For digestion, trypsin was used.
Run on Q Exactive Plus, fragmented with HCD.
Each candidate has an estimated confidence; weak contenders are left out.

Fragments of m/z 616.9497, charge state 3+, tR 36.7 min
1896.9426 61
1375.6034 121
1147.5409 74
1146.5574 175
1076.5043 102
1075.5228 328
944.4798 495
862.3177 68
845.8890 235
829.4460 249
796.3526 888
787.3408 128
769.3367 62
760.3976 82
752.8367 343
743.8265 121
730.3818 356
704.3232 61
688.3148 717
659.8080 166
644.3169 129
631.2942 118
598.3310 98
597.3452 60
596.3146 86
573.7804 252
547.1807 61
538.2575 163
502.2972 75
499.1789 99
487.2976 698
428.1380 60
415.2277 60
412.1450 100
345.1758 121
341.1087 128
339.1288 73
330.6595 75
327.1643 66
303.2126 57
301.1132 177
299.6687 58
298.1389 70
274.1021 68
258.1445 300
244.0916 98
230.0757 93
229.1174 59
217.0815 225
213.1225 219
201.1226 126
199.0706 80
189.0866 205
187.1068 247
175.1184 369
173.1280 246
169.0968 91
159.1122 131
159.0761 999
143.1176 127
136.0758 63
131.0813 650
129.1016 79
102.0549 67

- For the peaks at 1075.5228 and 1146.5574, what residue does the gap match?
  A gap of 71.0346 fits alanine (A), residue mass 71.0371.

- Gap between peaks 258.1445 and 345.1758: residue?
  The spacing comes out at 87.0313. That corresponds to serine (S), residue mass 87.0320.

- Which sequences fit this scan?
  SAVSEGGDAMDVDQPSKR
Confidence: firm

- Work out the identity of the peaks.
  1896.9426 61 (none)
1375.6034 121 (none)
1147.5409 74 (none)
1146.5574 175 (y10)
1076.5043 102 (none)
1075.5228 328 (y9)
944.4798 495 (y8)
862.3177 68 (none)
845.8890 235 (y16^2)
829.4460 249 (y7)
796.3526 888 (y15^2)
787.3408 128 (y15-18^2)
769.3367 62 (none)
760.3976 82 (none)
752.8367 343 (y14^2)
743.8265 121 (y14-18^2)
730.3818 356 (y6)
704.3232 61 (none)
688.3148 717 (y13^2)
659.8080 166 (y12^2)
644.3169 129 (none)
631.2942 118 (y11^2)
598.3310 98 (y5-17)
597.3452 60 (y5-18)
596.3146 86 (none)
573.7804 252 (y10^2)
547.1807 61 (none)
538.2575 163 (y9^2)
502.2972 75 (none)
499.1789 99 (none)
487.2976 698 (y4)
428.1380 60 (none)
415.2277 60 (y7^2)
412.1450 100 (none)
345.1758 121 (b4)
341.1087 128 (none)
339.1288 73 (none)
330.6595 75 (none)
327.1643 66 (b4-18)
303.2126 57 (y2)
301.1132 177 (int. GGDA)
299.6687 58 (y5-17^2)
298.1389 70 (none)
274.1021 68 (int. SEG)
258.1445 300 (b3)
244.0916 98 (int. DQ)
230.0757 93 (int. GGD)
229.1174 59 (none)
217.0815 225 (int. SE)
213.1225 219 (none)
201.1226 126 (none)
199.0706 80 (int. SE-18)
189.0866 205 (int. SE-28)
187.1068 247 (int. VS)
175.1184 369 (y1)
173.1280 246 (none)
169.0968 91 (int. VS-18)
159.1122 131 (int. VS-28)
159.0761 999 (b2)
143.1176 127 (none)
136.0758 63 (none)
131.0813 650 (a2)
129.1016 79 (none)
102.0549 67 (immonium E)

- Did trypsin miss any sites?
  1 found, after K17.